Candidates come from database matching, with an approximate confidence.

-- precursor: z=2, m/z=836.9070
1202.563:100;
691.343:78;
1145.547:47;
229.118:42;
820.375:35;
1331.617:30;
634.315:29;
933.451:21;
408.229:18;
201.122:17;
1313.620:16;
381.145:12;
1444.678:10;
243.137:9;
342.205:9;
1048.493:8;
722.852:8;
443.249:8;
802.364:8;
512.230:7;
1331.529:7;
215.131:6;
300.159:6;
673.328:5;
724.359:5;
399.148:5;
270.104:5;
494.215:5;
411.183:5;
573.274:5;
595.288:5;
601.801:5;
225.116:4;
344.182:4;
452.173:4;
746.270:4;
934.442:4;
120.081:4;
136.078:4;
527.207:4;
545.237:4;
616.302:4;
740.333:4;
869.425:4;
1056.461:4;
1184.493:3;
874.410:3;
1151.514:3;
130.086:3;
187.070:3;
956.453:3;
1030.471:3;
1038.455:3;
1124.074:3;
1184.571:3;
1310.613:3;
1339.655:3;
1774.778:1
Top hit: VEIEGPDIEGPEGGFK
Confidence in the match: very high
Calculated monoisotopic mass: 1671.7992 Da; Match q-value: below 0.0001; Precursor neutral mass: 1671.799 Da
Marked peaks:
| m/z | ion |
|---|---|
| 1202.563 | y12 |
| 691.343 | y7 |
| 1145.547 | y11 |
| 229.118 | b2 |
| 820.375 | y8 |
| 1331.617 | y13 |
| 634.315 | y6 |
| 933.451 | y9 |
| 408.229 | y4 |
| 201.122 | a2 |
| 1313.620 | y13-H2O |
| 1444.678 | y14 |
| 342.205 | b3 |
| 1048.493 | y10 |
| 722.852 | y14++ |
| 802.364 | y8-H2O |
| 673.328 | y7-H2O |
| 399.148 | int(EGPD) |
| 573.274 | y11++ |
| 120.081 | imm(F) |
| 616.302 | y6-H2O |
| 740.333 | b7 |
| 130.086 | y1-NH3 |
| 187.070 | int(EG) |
| 1030.471 | y10-H2O |
| 1184.571 | y12-H2O |

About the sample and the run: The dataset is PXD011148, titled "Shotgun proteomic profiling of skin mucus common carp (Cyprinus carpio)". Biological source: Cyprinus carpio. The sample: material: skin mucus; treatment: Ichthyophthirius multifiliis exposure by cohabitation; time: 1 day post-exposure; group: exposed 1 day. For digestion, trypsin was used. Data acquired on TripleTOF 5600.